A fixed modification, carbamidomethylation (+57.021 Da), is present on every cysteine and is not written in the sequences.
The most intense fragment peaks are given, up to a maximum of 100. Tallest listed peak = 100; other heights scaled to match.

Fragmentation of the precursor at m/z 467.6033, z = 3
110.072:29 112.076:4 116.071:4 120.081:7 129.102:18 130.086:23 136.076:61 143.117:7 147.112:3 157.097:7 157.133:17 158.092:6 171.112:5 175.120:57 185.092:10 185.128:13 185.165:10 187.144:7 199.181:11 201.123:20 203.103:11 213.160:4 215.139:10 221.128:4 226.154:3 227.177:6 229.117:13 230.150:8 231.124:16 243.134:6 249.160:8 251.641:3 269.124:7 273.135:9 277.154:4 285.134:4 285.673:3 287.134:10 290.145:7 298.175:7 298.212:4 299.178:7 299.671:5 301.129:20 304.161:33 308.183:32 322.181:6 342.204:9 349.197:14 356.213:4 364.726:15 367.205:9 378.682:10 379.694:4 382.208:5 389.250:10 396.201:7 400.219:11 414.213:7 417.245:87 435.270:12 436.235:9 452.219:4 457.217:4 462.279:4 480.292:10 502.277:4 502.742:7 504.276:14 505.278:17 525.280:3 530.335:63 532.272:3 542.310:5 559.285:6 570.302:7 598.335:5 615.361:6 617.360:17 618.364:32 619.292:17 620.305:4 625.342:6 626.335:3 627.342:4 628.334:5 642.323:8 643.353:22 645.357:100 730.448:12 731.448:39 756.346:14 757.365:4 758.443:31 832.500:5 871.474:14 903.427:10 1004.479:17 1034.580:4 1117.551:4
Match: TKHYLLDILER, confident
Precursor error: +4.1 ppm; Explained intensity: 55%; Bonds covered: 8 of 10; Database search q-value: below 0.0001; From protein: Tryptophan--tRNA ligase (trpS, Q8DRR1); Species: Streptococcus mutans; Residues the ladder does not order: T1-K2, Y4-L5
Peak labels:
175.12: y_1
304.16: y_2
417.25: y_3
530.34: y_4
645.36: y_5
758.44: y_6
1034.58: y_8
230.15: b_2
367.21: b_3
643.35: b_5
322.18: b_5^2+
871.47: b_7
436.24: b_7^2+
158.09: y_1-NH3
287.13: y_2-NH3
400.22: y_3-NH3
627.34: y_5-H2O
628.33: y_5-NH3
349.20: b_3-H2O
625.34: b_5-H2O
626.34: b_5-NH3
615.36: a_5
199.18: internal LL-CO
201.12: internal LD-CO
215.14: internal LE-CO
227.18: internal LL
229.12: internal LD
243.13: internal LE
249.16: internal YL-CO
273.14: internal HY-CO
277.15: internal YL
301.13: internal HY
342.20: internal LLD
414.21: internal HYL
542.31: internal KHYL
110.07: immonium H
136.08: immonium Y
Likely co-fragmented peptide: TTLLDTLR [z=2] - b_2 203.10, y_3 389.25, y_4 504.28, y_5 617.36, y_6 730.45

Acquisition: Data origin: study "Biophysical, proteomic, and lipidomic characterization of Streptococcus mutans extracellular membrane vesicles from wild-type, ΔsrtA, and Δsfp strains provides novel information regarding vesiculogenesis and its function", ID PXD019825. Organism of origin: Streptococcus mutans serotype C. Conditions of this sample: material: cytoplasmic membrane; medium: Terleckyj defined medium; genotype: srtA deletion. Digestion enzyme: trypsin. Which instrument? Q Exactive HF.